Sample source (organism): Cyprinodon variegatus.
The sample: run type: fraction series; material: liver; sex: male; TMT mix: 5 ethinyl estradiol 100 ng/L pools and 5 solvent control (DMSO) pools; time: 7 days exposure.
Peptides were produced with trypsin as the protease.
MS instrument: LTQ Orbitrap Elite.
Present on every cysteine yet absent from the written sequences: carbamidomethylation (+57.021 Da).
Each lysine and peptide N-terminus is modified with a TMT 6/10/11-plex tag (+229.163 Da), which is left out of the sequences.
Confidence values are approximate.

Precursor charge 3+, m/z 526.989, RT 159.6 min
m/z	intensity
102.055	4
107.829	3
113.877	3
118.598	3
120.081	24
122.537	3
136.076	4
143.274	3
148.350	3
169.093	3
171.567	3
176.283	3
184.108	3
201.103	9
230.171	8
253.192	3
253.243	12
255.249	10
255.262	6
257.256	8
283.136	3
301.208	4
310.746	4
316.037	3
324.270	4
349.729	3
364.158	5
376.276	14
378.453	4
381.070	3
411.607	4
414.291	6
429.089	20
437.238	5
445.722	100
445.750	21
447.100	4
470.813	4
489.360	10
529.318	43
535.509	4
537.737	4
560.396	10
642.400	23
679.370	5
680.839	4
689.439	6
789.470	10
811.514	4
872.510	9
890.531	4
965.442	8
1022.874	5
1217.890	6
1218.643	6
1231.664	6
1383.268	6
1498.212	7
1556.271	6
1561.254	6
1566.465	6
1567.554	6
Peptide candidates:
1. ALDLFTEAIK [0.99]
Molecular formula: C68[13C]8H125N13[15N]2O20 | Calculated mass: 1577.9434 Da | Intensity explained: 32% | Cleavages seen: 9 of 9 | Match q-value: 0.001 | Protein's organism: Cyprinodon variegatus | Neutral mass: 1577.945 Da | Order not shown by the fragments: none
Fragment assignments:
102.055	4	imm E
107.829	3	none
113.877	3	none
118.598	3	none
120.081	24	imm F
122.537	3	none
136.076	4	none
143.274	3	none
148.350	3	none
169.093	3	none
171.567	3	none
176.283	3	none
184.108	3	none
201.103	9	none
230.171	8	cleaved tag
253.192	3	none
253.243	12	none
255.249	10	none
255.262	6	none
257.256	8	none
283.136	3	none
301.208	4	b1
310.746	4	none
316.037	3	none
324.270	4	none
349.729	3	none
364.158	5	none
376.276	14	y1
378.453	4	none
381.070	3	none
411.607	4	none
414.291	6	b2
429.089	20	none
437.238	5	none
445.722	100	none
445.750	21	none
447.100	4	none
470.813	4	none
489.360	10	y2
529.318	43	b3
535.509	4	none
537.737	4	none
560.396	10	y3
642.400	23	b4
679.370	5	none
680.839	4	none
689.439	6	y4
789.470	10	b5
811.514	4	none
872.510	9	b6-H2O
890.531	4	none
965.442	8	none
1022.874	5	none
1217.890	6	none
1218.643	6	none
1231.664	6	none
1383.268	6	none
1498.212	7	none
1556.271	6	none
1561.254	6	none
1566.465	6	none
1567.554	6	none